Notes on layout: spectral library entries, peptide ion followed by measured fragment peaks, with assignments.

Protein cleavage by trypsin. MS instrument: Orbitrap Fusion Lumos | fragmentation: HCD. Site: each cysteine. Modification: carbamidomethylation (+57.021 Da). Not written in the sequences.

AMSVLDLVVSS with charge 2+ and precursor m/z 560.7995
    84.0446:0.077
    84.0810:0.087
    86.0967:1.000 <immonium L/I>
    106.0501:0.142 <y_1>
    120.0811:0.376
    127.0869:0.227
    129.1026:0.240
    136.0761:0.316
    143.1183:0.141
    147.1132:0.111
    157.1339:0.160
    159.0921:0.072
    159.1132:0.102
    171.1133:0.090
    173.4510:0.131
    175.0719:0.232 <y_2-H2O>
    175.0904:0.226 <a_2>
    175.1195:0.110
    183.1133:0.086
    185.1290:0.091
    185.1654:0.096
    187.1083:0.267
    193.0825:0.566 <y_2>
    199.1809:0.136
    201.1240:0.167
    203.0854:0.093 <b_2>
    213.1604:0.074
    229.1191:0.086
    233.1657:0.077
    247.1450:0.073
    272.1075:0.080 <b_3-H2O>
    292.1514:0.084 <y_3>
    328.1882:0.096 <internal-VLD>
    510.2951:0.072
    545.3068:0.127
    609.3634:0.077
    674.3500:0.115
    706.3671:0.105
    730.3842:0.073 <b_7>
    745.3873:0.124
Reliability: high, 99%